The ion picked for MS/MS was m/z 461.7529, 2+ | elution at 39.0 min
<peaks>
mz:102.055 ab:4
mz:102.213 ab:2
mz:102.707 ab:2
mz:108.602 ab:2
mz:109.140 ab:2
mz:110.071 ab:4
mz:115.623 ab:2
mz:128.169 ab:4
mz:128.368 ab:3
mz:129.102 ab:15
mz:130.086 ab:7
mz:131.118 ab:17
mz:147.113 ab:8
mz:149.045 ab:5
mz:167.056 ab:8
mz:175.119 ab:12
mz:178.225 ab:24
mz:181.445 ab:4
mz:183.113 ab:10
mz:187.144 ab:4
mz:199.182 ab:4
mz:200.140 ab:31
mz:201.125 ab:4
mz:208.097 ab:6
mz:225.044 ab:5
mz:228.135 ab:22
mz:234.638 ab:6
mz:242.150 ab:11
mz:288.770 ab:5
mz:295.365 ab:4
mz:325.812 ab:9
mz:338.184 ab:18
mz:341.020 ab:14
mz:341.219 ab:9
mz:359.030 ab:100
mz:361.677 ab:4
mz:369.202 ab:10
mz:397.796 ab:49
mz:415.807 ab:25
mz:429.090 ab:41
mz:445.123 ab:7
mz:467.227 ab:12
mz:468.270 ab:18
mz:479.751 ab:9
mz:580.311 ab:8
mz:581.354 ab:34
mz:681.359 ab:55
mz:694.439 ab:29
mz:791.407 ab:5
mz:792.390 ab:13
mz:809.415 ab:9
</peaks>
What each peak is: y(1)+ +R at 175.119, y(2)+ +Y at 338.184, y(3)+ +E at 467.227, y(4)+ +I at 580.311, y(5)+ +T at 681.359, y(6)+ +Q at 809.415, b(2)+ +LQ at 242.150, y(6)-H2O+ at 791.407, y(6)-NH3+ at 792.390, imm(E) at 102.055
Peptide: LQTIEYR (0.99)
Calculated monoisotopic mass: 921.4920 Da; Precursor error: -0.8 ppm; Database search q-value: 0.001

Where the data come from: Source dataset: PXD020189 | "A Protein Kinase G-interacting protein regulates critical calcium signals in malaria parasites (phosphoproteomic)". Source organism: Plasmodium berghei ANKA. Experimental condition: strain: ANKA. The digest was prepared with trypsin. These spectra were measured on Orbitrap Fusion Lumos.